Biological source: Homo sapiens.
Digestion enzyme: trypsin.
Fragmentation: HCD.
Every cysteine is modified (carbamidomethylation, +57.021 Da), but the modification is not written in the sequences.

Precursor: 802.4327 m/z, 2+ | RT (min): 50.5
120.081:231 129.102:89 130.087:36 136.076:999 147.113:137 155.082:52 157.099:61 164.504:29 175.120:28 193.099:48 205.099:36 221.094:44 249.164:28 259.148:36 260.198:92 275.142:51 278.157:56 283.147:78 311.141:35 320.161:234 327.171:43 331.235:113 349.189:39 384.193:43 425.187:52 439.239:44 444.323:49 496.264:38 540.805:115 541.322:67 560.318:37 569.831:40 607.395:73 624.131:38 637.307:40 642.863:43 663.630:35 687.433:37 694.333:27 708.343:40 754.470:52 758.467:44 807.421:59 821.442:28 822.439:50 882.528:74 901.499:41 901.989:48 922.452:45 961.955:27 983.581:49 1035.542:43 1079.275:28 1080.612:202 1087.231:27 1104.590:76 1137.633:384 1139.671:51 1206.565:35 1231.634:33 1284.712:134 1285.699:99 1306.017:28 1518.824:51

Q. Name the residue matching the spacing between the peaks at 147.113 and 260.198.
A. The match is leucine or isoleucine (L/I): gap 113.085, residue mass 113.084.

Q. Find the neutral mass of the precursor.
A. 1602.851 Da, the result of (m/z minus 1.00728) times 2.

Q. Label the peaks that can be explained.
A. y1 +K (147.113) | y2 +L (260.198) | y3 +A (331.235) | y4 +I (444.323) | y9 (1080.612) | y9^2 (540.805) | y10 +G (1137.633) | y11 +F (1284.712) | b2 +VG (157.099) | b3 +Y (320.161) | y1-NH3 (130.087) | y10-H2O^2 (560.318) | a2 (129.102) | internal GP (155.082) | internal GY-CO (193.099) | internal FG (205.099) | internal GY (221.094) | internal YF-CO (283.147) | internal YF (311.141) | internal GYFG (425.187) | Imm-F (120.081) | Imm-Y (136.076)

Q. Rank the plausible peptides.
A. VGYFGPTQFYIALK [0.99]

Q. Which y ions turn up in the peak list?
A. y1, y2, y3, y4, y9, y10 and y11.

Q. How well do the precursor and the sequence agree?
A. The calculated m/z comes out at 802.4296, for an error of +3.9 ppm.